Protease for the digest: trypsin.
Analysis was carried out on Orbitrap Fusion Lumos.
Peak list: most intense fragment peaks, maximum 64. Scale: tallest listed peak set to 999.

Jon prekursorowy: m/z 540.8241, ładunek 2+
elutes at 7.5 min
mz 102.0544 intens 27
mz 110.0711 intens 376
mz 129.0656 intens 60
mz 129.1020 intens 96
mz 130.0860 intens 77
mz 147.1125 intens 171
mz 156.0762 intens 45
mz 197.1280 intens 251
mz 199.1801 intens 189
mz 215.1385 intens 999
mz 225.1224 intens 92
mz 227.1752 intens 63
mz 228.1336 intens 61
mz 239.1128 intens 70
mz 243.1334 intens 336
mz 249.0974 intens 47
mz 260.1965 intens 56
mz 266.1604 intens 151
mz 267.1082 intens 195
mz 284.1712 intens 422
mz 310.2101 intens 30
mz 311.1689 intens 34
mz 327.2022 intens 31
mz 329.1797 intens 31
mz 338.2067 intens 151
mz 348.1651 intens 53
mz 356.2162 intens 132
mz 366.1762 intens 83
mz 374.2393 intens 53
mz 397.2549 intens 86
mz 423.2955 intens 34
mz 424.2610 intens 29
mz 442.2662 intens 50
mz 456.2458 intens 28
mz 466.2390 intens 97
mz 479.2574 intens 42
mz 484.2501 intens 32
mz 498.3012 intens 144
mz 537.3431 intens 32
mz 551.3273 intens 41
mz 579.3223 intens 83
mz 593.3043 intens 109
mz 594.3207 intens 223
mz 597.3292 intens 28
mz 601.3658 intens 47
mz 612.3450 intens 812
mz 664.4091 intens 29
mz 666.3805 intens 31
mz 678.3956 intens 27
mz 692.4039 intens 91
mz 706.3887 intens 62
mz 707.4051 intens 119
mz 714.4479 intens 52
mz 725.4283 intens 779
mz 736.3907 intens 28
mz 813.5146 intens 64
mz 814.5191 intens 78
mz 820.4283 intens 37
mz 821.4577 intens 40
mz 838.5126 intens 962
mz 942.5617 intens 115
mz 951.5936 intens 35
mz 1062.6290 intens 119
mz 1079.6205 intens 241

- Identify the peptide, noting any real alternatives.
  EILINTLHK (confidence 0.99)

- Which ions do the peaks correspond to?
  a1 = 102.0544; H immonium = 110.0711; y1-H2O = 129.1020; y1-NH3 = 130.0860; y1 = 147.1125; internal IL-CO = 199.1801; a2 = 215.1385; b2-H2O = 225.1224; internal IL = 227.1752; internal IN = 228.1336; b2 = 243.1334; y2-H2O = 266.1604; y2 = 284.1712; internal INT-H2O = 311.1689; internal INT = 329.1797; b3-H2O = 338.2067; b3 = 356.2162; y3 = 397.2549; internal LINT = 442.2662; internal NTLH = 466.2390; y4 = 498.3012; y5 = 612.3450; b6-H2O = 666.3805; y6 = 725.4283; y7 = 838.5126; y8 = 951.5936

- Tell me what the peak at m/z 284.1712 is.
  m/z 284.1712 is y2: the last 2 residues (HK), charge 1+.

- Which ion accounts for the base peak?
  m/z 215.1385 is labelled a2, which refers to the first 2 residues (EI), charge 1+, minus CO.